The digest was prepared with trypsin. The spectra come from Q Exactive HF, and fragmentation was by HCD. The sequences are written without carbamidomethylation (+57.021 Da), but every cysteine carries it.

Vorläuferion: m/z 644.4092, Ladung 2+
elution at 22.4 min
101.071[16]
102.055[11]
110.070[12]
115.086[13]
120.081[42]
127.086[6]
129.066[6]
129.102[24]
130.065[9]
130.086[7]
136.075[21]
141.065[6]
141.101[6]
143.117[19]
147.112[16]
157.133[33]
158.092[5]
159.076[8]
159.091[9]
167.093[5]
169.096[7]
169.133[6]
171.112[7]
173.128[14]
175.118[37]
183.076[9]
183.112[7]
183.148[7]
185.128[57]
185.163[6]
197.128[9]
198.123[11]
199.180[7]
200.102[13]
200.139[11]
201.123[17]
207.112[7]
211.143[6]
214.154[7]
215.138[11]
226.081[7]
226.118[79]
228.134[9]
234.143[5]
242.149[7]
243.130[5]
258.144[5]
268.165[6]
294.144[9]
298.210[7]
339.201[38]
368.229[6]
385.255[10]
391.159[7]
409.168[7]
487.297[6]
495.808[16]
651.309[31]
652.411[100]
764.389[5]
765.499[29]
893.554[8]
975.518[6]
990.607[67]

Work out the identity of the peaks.
y1 at 175.12 | y3 at 385.26 | y6 at 652.41 | y7 at 765.50 | y8 at 893.55 | y9 at 990.61 | y9 2+ at 495.81 | b2 at 185.13 | b3 at 298.21 | y1-NH3 at 158.09 | y3-NH3 at 368.23 | y9-NH3 2+ at 487.30 | a2 at 157.13 | PVA internal at 268.17 | LPQ internal at 339.20 | immonium Q at 101.07

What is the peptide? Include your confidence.
ALLPQLPVAPLR
Conf.: 0.99

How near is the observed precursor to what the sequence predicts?
With a calculated m/z of 644.4110, the error comes to -2.8 ppm.

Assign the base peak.
You are looking at y6 at m/z 652.411, which corresponds to the last 6 residues (PVAPLR), charge 1+.

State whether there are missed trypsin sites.
Zero.